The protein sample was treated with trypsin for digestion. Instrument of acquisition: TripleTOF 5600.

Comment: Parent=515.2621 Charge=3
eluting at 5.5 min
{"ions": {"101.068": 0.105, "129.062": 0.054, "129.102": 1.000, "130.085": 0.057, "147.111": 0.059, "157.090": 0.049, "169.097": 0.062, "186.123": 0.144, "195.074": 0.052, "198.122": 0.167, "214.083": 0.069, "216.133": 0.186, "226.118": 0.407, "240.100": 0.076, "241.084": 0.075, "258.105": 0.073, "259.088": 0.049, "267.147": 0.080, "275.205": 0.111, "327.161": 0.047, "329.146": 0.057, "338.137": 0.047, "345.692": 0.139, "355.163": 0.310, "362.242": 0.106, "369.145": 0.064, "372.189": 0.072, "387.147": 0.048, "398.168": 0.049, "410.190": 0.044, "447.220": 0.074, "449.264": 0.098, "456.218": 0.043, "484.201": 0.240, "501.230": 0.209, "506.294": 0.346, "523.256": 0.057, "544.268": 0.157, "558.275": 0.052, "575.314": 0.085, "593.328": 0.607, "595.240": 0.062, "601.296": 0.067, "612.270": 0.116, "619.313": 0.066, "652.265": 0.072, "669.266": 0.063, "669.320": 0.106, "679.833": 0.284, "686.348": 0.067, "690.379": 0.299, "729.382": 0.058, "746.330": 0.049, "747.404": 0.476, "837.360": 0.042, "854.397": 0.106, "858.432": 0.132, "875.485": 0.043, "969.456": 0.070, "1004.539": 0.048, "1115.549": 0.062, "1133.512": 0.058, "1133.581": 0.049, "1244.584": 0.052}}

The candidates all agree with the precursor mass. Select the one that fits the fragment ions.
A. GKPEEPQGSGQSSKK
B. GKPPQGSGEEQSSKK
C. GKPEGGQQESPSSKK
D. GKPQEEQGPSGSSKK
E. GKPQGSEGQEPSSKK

D, i.e. GKPQEEQGPSGSSKK. The counts of b and y ions that match are 6 for A, 6 for B, 7 for C, 13 for D and 6 for E.

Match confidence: confident, 99%
Peak labels:
m/z 147.111: y1
m/z 275.205: y2
m/z 362.242: y3
m/z 449.264: y4
m/z 506.294: y5
m/z 593.328: y6
m/z 690.379: y7
m/z 345.692: y7^2
m/z 747.404: y8
m/z 679.833: y13^2
m/z 186.123: b2
m/z 669.320: b6
m/z 854.397: b8
m/z 129.102: y1-H2O
m/z 130.085: y1-NH3
m/z 216.133: y4-H2O^2
m/z 575.314: y6-H2O
m/z 729.382: y8-H2O
m/z 858.432: y9-NH3
m/z 1115.549: y11-H2O
m/z 558.275: y11-H2O^2
m/z 1244.584: y12-NH3
m/z 169.097: b2-NH3
m/z 523.256: b5-NH3
m/z 837.360: b8-NH3
m/z 198.122: internal PQ-CO
m/z 226.118: internal PQ
m/z 329.146: internal PSGS
m/z 355.163: internal PQE
m/z 484.201: internal PQEE